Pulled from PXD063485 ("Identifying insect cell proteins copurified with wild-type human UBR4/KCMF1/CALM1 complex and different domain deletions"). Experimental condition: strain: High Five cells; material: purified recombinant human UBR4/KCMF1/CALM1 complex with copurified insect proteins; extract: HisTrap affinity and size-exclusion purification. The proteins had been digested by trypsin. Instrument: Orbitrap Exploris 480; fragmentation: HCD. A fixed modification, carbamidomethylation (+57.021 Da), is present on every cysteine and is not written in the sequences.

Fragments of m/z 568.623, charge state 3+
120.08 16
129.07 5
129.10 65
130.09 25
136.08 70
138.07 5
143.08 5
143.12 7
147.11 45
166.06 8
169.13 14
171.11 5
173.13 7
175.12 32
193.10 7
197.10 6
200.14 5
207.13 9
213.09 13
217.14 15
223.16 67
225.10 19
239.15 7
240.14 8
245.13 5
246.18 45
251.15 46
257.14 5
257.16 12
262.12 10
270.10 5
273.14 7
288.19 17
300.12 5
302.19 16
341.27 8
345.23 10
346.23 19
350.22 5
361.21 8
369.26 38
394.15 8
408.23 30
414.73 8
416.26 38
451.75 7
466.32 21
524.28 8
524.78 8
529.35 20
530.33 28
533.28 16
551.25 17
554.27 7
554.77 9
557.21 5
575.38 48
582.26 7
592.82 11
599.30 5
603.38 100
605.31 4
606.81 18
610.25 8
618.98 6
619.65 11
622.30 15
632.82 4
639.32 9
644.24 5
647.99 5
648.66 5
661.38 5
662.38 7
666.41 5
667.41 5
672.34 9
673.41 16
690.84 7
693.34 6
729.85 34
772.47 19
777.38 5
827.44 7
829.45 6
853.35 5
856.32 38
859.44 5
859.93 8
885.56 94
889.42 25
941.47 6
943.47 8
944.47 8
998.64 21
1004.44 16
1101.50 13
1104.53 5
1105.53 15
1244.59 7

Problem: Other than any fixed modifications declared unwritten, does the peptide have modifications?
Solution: Yes, as follows: deamidation on N7.

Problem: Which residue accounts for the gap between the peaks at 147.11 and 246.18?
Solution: With a residue mass of 99.07, valine (V) matches the gap of 99.07.

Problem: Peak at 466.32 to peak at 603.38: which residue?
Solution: Peak-to-peak difference 137.06; matches histidine (H), residue mass 137.06.

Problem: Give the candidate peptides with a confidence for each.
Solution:
1. RLVPHPN[+0.9840]SYFMDVK (confidence 99%)

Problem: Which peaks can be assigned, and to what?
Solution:
y1	147.11
y2	246.18
y3	361.21
y5	639.32
y7	889.42
y8	1004.44
y9	1101.50
y9^2+	551.25
b3	369.26
b4	466.32
b5	603.38
b5^2+	302.19
b7^2+	408.23
b8^2+	451.75
b9^2+	533.28
b10^2+	606.81
b11^2+	672.34
b12^2+	729.85
y1-18	129.10
y1-17	130.09
b9-18^2+	524.28
a3	341.27
a5	575.38
int(PN[+0.9840]S)	300.12
int(FMD)	394.15
int(YFMD)	557.21
int(PN[+0.9840]SYF)	610.25
imm. F	120.08
imm. Y	136.08
b9-18^2+ iso1	524.78

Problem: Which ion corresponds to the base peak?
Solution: What appears at m/z 603.38 is b5, namely the first 5 residues (RLVPH), charge 1+.

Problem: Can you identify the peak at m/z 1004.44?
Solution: m/z 1004.44 is identified as y8, representing the last 8 residues (NSYFMDVK), charge 1+.